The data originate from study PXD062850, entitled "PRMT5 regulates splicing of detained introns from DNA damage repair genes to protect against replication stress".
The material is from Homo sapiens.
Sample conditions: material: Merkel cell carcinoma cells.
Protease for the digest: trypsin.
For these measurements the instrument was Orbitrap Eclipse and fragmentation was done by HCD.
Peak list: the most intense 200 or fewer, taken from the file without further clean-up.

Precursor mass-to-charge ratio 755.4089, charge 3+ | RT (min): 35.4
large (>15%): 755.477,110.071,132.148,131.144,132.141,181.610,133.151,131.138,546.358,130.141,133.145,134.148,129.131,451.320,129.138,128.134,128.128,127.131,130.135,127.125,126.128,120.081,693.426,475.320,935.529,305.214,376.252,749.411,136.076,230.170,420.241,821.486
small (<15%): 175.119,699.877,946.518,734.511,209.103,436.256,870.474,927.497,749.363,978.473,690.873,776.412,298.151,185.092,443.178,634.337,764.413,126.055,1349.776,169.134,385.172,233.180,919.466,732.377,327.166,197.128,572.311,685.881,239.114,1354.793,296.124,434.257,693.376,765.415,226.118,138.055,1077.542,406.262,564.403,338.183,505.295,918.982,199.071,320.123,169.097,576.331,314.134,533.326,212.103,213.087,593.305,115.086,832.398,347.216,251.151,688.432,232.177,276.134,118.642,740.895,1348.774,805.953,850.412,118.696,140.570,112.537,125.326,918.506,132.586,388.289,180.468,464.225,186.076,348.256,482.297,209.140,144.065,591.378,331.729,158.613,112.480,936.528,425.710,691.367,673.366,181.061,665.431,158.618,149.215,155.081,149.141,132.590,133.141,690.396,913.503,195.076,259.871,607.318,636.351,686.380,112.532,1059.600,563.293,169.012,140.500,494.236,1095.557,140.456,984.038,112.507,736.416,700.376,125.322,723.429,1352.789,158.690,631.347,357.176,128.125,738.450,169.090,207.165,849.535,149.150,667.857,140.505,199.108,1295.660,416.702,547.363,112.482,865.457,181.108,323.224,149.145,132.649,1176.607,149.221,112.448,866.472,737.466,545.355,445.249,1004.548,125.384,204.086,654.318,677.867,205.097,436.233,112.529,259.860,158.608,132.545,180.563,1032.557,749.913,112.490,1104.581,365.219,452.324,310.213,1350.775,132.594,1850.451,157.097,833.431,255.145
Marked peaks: 110.071 = Imm-H, 132.148 = reporter ion, 131.144 = reporter ion, 132.141 = reporter ion, 133.151 = reporter ion, 131.138 = reporter ion, 546.358 = b3, 130.141 = reporter ion, 133.145 = reporter ion, 134.148 = reporter ion, 129.131 = reporter ion, 129.138 = reporter ion, 128.134 = reporter ion, 128.128 = reporter ion, 127.131 = reporter ion, 130.135 = reporter ion, 127.125 = reporter ion, 126.128 = reporter ion, 120.081 = Imm-F, 693.426 = b4, 475.320 = b2, 935.529 = b6, 305.214 = cleaved tag, 376.252 = b1, 749.411 = b11^2, 821.486 = b5, 699.877 = b10^2, 870.474 = b13^2, 927.497 = b14^2, 690.873 = b10-H2O^2, 298.151 = y3, 327.166 = PQT internal, 338.183 = THV internal, 918.982 = b14-NH3^2, 740.895 = b11-NH3^2, 805.953 = b12^2, 918.506 = b6-NH3, 464.225 = PQTH internal, 348.256 = a1, 936.528 = b6 isotope, 665.431 = a4, 133.141 = reporter ion, 563.293 = PQTHV internal, 494.236 = ENLH internal, 984.038 = b15^2, 700.376 = b10^2 isotope, 357.176 = IEN internal, 128.125 = reporter ion, 547.363 = b3 isotope, 866.472 = y8, 654.318 = y6, 436.233 = NLHA internal, 749.913 = b11^2 isotope, 1104.581 = y10
Ranking: {"[TMTpro]-AVAFQNPQTHVIENLHAA": "99%"}
Modifications: a TMTpro tag on the N-terminus; Calculated mass: 2263.2034 Da; Matched intensity: 54%; Bond coverage: 13 of 17; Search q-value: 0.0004; Protein match: Cytochrome b-c1 complex subunit 2, mitochondrial (UQCRC2, P22695); Protein's organism: Homo sapiens; Measured neutral mass: 2263.205 Da; Peptide ends: one end was not made by the enzyme; Residues whose order the peaks leave open: P7-Q8, T9-H10, H16-A18